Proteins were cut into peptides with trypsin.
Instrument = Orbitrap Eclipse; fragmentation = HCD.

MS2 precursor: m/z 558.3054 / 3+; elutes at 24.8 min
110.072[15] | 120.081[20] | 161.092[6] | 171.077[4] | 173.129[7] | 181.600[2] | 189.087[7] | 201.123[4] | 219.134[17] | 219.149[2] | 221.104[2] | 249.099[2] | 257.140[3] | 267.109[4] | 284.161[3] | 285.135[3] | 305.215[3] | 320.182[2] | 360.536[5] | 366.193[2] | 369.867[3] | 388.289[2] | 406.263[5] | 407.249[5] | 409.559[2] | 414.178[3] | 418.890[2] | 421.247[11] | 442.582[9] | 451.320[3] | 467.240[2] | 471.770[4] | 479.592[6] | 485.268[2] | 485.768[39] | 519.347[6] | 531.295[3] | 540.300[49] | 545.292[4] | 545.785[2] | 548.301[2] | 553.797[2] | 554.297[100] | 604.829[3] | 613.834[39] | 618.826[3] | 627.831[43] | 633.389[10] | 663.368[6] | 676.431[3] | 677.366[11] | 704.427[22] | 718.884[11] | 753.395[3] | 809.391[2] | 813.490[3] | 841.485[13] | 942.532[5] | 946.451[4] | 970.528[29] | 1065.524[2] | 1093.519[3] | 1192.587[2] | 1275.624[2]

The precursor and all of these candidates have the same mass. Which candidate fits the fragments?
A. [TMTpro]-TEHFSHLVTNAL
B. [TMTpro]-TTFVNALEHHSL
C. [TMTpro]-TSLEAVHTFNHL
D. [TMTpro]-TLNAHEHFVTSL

D; [TMTpro]-TLNAHEHFVTSL. Match counts for b and y ions: 1 for A, 2 for B, 1 for C and 13 for D.

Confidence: 0.99
Identified fragments: 219.134 = y2, 320.182 = y3, 406.263 = b1, 519.347 = b2, 633.389 = b3, 704.427 = b4, 841.485 = b5, 421.247 = b5++, 970.528 = b6, 485.768 = b6++, 554.297 = b7++, 627.831 = b8++, 677.366 = b9++, 201.123 = y2-H2O, 545.292 = b7-H2O++, 545.785 = b7-NH3++, 618.826 = b8-H2O++, 718.884 = b10-H2O++, 676.431 = a4, 813.490 = a5, 942.532 = a6, 161.092 = internal TS-CO, 171.077 = internal TS-H2O, 189.087 = internal TS, 249.099 = internal HE-H2O, 257.140 = internal HF-CO, 267.109 = internal HE, 285.135 = internal HF, 414.178 = internal EHF, 110.072 = imm. H, 120.081 = imm. F, 305.215 = cleaved tag